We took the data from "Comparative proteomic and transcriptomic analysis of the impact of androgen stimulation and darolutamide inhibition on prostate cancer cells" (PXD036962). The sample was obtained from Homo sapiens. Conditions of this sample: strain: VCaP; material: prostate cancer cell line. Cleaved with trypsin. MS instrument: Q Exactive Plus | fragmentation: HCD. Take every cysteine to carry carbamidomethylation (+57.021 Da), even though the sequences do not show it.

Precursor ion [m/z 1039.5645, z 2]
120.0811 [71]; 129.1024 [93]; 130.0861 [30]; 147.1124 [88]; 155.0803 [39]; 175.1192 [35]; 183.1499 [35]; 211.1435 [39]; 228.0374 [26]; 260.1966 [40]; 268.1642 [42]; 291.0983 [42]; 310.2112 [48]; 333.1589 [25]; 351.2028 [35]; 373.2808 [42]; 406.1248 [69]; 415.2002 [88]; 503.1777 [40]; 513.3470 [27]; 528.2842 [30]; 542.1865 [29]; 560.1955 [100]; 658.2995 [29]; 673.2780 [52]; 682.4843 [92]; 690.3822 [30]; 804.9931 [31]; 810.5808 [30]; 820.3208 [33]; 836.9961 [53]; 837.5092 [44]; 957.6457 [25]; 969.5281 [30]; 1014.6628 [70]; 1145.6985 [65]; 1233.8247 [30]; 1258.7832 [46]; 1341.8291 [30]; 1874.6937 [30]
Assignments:
  147.1124 y1 +K
  260.1966 y2 +L
  373.2808 y3 +L
  682.4843 y6 +PLV
  810.5808 y7 +K
  957.6457 y8 +F
  1014.6628 y9 +G
  1145.6985 y10 +M
  1258.7832 y11 +L
  836.9961 y15++
  291.0983 b2 +(fo)-FD
  406.1248 b3 +D
  503.1777 b4 +P
  560.1955 b5 +G
  673.2780 b6 +L
  820.3208 b7 +M(ox)
  129.1024 y1-H2O
  130.0861 y1-NH3
  1341.8291 y12-CH4SO
  804.9931 y15-CH4SO++
  542.1865 b5-H2O
  155.0803 internal PG
  183.1499 internal PL-CO
  211.1435 internal PL
  268.1642 internal PGL
  310.2112 internal PLV
  415.2002 internal PGLM(ox)
  528.2842 internal PGLM(ox)L
  120.0811 Imm-F
Potential peptides:
1) (fo)-FDDPGLM(ox)LMGFKPLVLLK | good, 90%
Mods: formylation on the N-terminus and oxidation on M7; Calculated monoisotopic mass: 2077.0992 Da; Source protein: X-ray repair cross-complementing protein 6 (XRCC6, P12956); Taxon: Homo sapiens; Measured neutral mass: 2077.114 Da; Order not fixed by the main ion series: F1-D2, P13-V15